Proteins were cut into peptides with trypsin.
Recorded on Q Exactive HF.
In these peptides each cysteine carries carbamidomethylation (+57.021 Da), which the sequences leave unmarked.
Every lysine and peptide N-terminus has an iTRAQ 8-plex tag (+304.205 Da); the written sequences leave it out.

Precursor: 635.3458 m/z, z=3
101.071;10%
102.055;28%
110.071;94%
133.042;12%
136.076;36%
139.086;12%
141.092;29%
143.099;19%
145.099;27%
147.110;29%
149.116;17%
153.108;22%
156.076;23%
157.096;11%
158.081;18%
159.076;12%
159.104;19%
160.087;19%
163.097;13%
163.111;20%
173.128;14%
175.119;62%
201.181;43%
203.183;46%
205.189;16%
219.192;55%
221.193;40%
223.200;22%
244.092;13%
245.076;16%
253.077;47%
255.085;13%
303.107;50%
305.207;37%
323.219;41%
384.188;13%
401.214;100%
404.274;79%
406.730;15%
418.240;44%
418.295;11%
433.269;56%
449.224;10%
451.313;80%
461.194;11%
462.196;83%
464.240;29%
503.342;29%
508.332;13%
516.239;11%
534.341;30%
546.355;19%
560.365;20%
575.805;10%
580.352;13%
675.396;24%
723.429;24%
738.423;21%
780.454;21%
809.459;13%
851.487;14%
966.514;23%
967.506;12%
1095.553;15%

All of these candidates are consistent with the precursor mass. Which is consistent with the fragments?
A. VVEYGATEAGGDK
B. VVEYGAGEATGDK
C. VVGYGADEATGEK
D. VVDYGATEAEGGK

Option: C; peptide: VVGYGADEATGEK. The counts of b and y ions that match are 3 for A, 3 for B, 12 for C and 4 for D.

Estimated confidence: firm, 99%
Fragment assignments:
imm E: 102.06
imm Y: 136.08
internal GAD: 244.09
b1+: 404.27
y1+: 451.31
b2+: 503.34
b3+: 560.37
y2+: 580.35
b4+: 723.43
y4+: 738.42
b5+: 780.45
y5+: 809.46
b6+: 851.49
b7+: 966.51
b8+: 1095.55